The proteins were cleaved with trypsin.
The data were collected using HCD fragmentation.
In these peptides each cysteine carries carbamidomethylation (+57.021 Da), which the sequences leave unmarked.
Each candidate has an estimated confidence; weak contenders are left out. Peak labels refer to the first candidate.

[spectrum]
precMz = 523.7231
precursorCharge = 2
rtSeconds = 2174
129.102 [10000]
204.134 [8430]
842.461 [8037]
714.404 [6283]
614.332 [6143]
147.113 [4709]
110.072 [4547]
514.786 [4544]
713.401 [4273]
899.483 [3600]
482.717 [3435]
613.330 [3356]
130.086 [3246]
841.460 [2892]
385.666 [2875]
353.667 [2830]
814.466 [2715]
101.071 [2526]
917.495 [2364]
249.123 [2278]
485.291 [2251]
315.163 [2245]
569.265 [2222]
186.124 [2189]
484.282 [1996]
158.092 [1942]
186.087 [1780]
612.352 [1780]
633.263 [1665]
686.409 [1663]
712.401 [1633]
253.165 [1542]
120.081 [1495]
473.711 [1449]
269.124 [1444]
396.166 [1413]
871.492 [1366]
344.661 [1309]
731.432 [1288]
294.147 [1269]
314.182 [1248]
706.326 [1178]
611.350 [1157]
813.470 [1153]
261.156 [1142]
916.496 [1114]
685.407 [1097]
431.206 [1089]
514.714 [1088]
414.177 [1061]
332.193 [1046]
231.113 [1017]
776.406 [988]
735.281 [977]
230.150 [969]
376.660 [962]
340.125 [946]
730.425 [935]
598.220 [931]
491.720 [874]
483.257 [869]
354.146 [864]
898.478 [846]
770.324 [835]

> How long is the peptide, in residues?
8 residues in total.

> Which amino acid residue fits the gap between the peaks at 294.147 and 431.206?
A gap of 137.059 fits histidine (H), residue mass 137.059.

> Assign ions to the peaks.
immonium H 110.072
immonium F 120.081
y1-H2O 129.102
y1-NH3 130.086
y1 147.113
y2-CH4SO 230.150
a2 249.123
y2 294.147
HSD internal 340.125
y6-CH4SO^2 353.667
y6-H2O^2 376.660
y6^2 385.666
b3-H2O 396.166
b3 414.177
y3 431.206
precursor-CH4SO^2 491.720
precursor-H2O^2 514.714
y5-CH4SO 569.265
b5-H2O 598.220
y5 633.263
y6-CH4SO 706.326
b6-H2O 735.281
y6 770.324

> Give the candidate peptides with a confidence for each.
EFHSDHM[Oxidation]K, probability 0.99

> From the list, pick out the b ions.
b3.

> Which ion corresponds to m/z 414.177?
m/z 414.177 = b3; the first 3 residues (EFH), charge 1+.

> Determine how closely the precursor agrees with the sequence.
Theoretical m/z 523.7216; mass error +2.8 ppm.

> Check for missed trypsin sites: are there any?
None present.